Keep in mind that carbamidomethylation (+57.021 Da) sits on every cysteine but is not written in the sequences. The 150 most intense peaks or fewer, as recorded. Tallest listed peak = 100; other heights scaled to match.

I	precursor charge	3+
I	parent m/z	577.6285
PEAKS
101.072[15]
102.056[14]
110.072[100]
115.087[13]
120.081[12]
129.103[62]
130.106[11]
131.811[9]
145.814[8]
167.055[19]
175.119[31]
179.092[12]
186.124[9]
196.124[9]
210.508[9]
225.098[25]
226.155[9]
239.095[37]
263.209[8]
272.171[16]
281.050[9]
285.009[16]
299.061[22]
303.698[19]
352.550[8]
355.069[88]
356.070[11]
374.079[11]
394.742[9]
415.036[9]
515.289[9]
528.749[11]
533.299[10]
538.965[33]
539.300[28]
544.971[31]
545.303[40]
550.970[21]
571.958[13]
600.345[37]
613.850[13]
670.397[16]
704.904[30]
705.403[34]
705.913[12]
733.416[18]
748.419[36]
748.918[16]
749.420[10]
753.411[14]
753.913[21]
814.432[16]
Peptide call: no reliable match

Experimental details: organism=Homo sapiens. Experimental condition: material: cultured cells (cell line). Acquisition instrument: Q Exactive HF.